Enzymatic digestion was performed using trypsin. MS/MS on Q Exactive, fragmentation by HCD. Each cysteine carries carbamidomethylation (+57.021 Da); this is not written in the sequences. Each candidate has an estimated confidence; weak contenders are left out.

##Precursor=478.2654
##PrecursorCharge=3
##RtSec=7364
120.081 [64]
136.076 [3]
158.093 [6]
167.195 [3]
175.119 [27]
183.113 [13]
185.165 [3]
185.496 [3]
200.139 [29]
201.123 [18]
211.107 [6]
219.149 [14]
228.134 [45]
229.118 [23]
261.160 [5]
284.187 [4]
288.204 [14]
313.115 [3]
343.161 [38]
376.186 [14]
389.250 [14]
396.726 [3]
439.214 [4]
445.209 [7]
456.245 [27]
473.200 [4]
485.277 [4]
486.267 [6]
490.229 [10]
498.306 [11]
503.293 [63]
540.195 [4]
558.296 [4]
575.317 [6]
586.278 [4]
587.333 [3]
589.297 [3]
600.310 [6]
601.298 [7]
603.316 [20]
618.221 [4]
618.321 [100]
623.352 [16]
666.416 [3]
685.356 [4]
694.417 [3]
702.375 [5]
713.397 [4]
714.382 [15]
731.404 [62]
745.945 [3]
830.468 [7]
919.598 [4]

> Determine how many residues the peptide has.
Residues: 12.

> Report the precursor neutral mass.
1431.774 Da, found by subtracting 1.00728 from the m/z and multiplying the difference by 3.

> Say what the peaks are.
mz,ion
120.081,imm. F
158.093,y1-NH3
175.119,y1
200.139,a2
201.123,int. LD-CO
211.107,b2-NH3
228.134,b2
229.118,int. LD
261.160,int. IF
288.204,y2
343.161,b3
376.186,int. DIF
389.250,y3
439.214,b4-NH3
456.245,b4
485.277,y4-H2O
486.267,y4-NH3
503.293,y4
575.317,a5
600.310,y5-H2O
601.298,y5-NH3
603.316,b5
618.321,y5
685.356,b6-NH3
702.375,b6
713.397,y6-H2O
714.382,y6-NH3
731.404,y6
830.468,y7

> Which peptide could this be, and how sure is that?
NLDIFVLDNTLR
Assignment confidence: 99%
Other contenders: none

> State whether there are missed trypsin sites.
None.

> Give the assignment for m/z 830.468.
The annotation at m/z 830.468 is y7, which stands for the last 7 residues (VLDNTLR), charge 1+.